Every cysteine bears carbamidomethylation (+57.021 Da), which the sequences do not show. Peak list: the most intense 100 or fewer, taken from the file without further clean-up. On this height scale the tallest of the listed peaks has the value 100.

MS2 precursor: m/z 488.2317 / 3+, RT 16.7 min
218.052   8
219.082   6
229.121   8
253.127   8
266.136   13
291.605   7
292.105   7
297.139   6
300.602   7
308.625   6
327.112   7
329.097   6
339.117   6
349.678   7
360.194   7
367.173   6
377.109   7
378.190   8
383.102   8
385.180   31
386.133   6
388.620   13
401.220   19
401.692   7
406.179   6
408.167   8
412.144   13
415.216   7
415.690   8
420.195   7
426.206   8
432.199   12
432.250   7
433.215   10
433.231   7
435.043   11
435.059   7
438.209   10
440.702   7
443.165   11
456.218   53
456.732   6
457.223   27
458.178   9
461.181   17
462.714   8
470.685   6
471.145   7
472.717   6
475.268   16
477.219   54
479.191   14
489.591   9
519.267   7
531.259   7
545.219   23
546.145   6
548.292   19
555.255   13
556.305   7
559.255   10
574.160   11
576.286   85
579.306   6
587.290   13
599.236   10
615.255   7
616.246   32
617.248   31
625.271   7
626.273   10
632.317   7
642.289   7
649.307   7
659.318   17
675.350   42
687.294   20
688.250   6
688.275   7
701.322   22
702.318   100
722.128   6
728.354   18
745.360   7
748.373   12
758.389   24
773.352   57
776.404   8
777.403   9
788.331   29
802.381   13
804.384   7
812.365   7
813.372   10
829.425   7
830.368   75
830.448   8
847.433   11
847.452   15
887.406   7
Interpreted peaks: 385.180 y4 | 456.218 y5 | 616.246 y6 | 308.625 y6^2 | 687.294 y7 | 788.331 y8 | 887.406 y9 | 406.179 b4 | 477.219 b5 | 576.286 b6 | 675.350 b7 | 776.404 b8 | 847.433 b9 | 367.173 y4-H2O | 438.209 y5-H2O | 559.255 b6-NH3 | 758.389 b8-H2O | 829.425 b9-H2O | 415.216 b9-H2O^2 | 548.292 a6 | 420.195 int PNHA | 519.267 int PNHAV | 457.223 y5 13C
Shortlist:
  GPNHAVVTACATGAH: 99%
Calculated monoisotopic mass: 1461.6783 Da
Mass error: -3.4 ppm
Explained intensity: 35%
Bond coverage: 8 of 14
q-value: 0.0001
Protein: 3-oxoacyl-[acyl-carrier-protein] synthase 2 (CCNA_01750, A0A0H3CA77)
Protein's organism: Caulobacter vibrioides
Neutral mass: 1461.673 Da
Termini: one end was not made by the enzyme

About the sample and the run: Organism(s): Caulobacter vibrioides NA1000. Experimental condition: strain: NA1000; medium: PYE. Protein cleavage by trypsin. MS/MS acquired on timsTOF Pro.